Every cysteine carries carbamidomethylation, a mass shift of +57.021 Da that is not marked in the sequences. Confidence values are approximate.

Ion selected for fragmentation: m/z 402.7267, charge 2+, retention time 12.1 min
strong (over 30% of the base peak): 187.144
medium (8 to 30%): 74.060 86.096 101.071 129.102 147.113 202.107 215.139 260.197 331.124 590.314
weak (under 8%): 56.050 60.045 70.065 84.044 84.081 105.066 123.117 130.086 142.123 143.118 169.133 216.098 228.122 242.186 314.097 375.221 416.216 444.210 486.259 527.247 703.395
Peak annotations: 147.113 -> y1 +K; 260.197 -> y2 +L; 375.221 -> y3 +D; 590.314 -> y5 +SQ; 703.395 -> y6 +L; 215.139 -> b2 +TL; 129.102 -> y1-H2O; 130.086 -> y1-NH3; 242.186 -> y2-H2O; 486.259 -> y4-NH3; 527.247 -> b5-H2O; 74.060 -> a1; 187.144 -> a2; 216.098 -> internal SQ; 331.124 -> internal SQD; 444.210 -> internal LSQD; 60.045 -> imm S; 84.044 -> imm Q-NH3; 84.081 -> imm K-NH3; 86.096 -> imm L/I; 101.071 -> imm Q
Candidates, best first: {"TLSQDLK": 0.99}
Mods: none
Formula: C34H61N9O13
Mass error: -0.0 ppm
Share of listed intensity explained: 84%
Backbone bonds with an ion: 5 of 6
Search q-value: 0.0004

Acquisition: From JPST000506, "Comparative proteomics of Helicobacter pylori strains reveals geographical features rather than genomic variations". Bacterial cell lysates digested with trypsin, with phosphopeptide analysis; LC-MS/MS on Q Exactive and TripleTOF 5600 instruments. Recorded for this sample: organism: Helicobacter pylori. Peptides were produced with trypsin as the protease.